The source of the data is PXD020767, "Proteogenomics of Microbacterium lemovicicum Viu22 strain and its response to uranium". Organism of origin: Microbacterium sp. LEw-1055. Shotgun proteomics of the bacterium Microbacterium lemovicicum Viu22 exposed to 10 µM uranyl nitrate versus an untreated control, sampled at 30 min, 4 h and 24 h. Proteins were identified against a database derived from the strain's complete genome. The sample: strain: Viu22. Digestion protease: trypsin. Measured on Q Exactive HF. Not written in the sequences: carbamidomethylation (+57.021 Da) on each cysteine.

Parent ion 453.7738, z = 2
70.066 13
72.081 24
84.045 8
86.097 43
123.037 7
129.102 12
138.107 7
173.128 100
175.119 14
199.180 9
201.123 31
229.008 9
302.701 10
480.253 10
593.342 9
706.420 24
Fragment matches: 72.081 Imm-V | 86.097 Imm-L/I | 173.128 a2 | 175.119 y1 | 201.123 b2 | 480.253 y4 | 593.342 y5 | 706.420 y6
Candidates, best first:
#1 TVLIAYAR [firm]
Modifications: none
Monoisotopic mass: 905.5335 Da
Mass error: -0.4 ppm
Cleavages seen: 4 of 7
Observed mass: 905.533 Da
Order taken from the database: T1-V2, A5-A7